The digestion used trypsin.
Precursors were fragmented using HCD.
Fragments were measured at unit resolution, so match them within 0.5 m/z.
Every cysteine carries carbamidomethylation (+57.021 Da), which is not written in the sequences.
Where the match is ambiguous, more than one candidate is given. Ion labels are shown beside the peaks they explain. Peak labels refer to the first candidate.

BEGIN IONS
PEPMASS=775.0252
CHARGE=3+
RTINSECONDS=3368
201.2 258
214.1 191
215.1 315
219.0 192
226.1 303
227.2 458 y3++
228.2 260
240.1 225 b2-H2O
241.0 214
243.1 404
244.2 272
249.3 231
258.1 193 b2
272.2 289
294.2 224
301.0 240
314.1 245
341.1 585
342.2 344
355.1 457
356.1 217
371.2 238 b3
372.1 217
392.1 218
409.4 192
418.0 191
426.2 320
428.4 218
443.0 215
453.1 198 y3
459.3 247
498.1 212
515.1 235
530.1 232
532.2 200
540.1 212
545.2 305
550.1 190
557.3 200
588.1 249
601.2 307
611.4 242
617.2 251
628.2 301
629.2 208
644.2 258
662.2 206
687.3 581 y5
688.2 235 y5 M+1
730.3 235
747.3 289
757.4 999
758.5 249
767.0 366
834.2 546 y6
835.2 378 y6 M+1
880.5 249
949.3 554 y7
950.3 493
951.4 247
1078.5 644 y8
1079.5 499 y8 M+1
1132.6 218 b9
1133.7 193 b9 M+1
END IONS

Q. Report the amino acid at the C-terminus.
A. That is arginine (R).

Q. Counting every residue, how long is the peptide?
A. A total of 18 residues.

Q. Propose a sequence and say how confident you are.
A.
* EKLEEYPENIEDFSFFMR | 99%

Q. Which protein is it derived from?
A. Putative hydrolase YbfO (ybfO, O31455), residues 269 to 286.